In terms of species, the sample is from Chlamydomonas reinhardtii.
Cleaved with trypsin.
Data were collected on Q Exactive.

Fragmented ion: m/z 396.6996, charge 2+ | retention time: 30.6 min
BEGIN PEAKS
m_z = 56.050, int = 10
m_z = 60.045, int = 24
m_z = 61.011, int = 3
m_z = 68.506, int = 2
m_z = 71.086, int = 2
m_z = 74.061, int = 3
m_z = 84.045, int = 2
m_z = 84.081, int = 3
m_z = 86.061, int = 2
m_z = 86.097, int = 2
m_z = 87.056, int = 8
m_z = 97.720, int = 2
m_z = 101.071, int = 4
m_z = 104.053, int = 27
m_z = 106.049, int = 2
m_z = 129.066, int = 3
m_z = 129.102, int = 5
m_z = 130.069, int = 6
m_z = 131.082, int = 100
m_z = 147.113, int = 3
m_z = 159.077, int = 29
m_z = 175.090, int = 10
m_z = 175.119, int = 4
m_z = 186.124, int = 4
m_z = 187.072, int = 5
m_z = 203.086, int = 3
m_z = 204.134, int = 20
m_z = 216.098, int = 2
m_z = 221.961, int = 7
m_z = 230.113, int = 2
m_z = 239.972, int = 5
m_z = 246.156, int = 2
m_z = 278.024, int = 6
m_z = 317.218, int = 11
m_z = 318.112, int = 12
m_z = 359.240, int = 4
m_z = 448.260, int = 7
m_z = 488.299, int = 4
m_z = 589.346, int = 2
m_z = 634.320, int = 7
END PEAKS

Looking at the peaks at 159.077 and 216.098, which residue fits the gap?
Measured gap 57.021 versus residue mass 57.021: a match to glycine (G).

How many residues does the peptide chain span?
8 residues in total.

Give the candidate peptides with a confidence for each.
SAGEMLGK
Certainty: near certain, 99%
Not ruled out: none

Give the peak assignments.
147.113 [y1], 204.134 [y2], 317.218 [y3], 448.260 [y4], 634.320 [y6], 159.077 [b2], 216.098 [b3], 129.102 [y1-H2O], 186.124 [y2-H2O], 60.045 [a1], 131.082 [a2], 101.071 [internal-AG-CO], 129.066 [internal-AG], 187.072 [internal-GE], 318.112 [internal-GEM], 84.045 [imm E-H2O], 84.081 [imm K-NH3], 86.097 [imm L/I], 104.053 [imm M]